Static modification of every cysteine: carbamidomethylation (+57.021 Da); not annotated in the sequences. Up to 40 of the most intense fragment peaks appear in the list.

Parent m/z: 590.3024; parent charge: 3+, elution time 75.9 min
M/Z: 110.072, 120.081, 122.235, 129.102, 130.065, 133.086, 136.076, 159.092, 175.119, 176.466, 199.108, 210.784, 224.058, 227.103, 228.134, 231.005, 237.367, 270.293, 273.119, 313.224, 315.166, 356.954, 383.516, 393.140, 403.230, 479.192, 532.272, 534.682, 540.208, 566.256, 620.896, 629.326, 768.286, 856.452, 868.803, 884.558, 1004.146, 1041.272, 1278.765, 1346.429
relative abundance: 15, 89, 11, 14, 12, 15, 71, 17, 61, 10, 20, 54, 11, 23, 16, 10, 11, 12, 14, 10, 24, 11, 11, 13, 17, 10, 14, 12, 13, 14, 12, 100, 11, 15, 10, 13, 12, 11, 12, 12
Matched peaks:
  629.326 y(5)
  120.081 imm(F)
  136.076 imm(Y)
  175.119 y(1)
  315.166 y(5)^2
  227.103 internal PE
  199.108 internal PE-CO
  403.230 y(3)
  228.134 b(2)
  856.452 y(7)
  273.119 y(2)-NH3
  532.272 y(4)
  393.140 internal NYD
  540.208 internal NYDF
Proposed peptide: INYDFFLNLPEIDR
Chance of being right: 0.90
PTMs: none; Elemental formula: C83H121N19O24; Monoisotopic mass: 1767.8832 Da; Intensity explained: 58%; Source protein: Probable pyruvate-flavodoxin oxidoreductase (ydbK, P52647); Species: Escherichia coli

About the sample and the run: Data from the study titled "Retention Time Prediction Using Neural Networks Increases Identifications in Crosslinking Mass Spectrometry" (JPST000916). This one is from Escherichia coli. The study develops a neural network (xiRT) to predict chromatographic retention times of crosslinked peptides and uses them to rescore crosslink identifications. Data come from a DSS-crosslinked E. coli lysate separated by SEC, SCX, hSAX and reversed-phase chromatography, and from a crosslinked Fanconi anaemia monoubiquitin ligase complex separated by SCX and reversed phase. Recorded for this sample: strain: K-12 BW25113; material: cell lysate (soluble high molecular weight proteome); treatment: crosslinked with disuccinimidyl suberate; extract: SEC fractions pooled, SCX and hSAX fractionation; fraction: SCX 18, hSAX 10. Protein cleavage by trypsin. Which instrument? Q Exactive.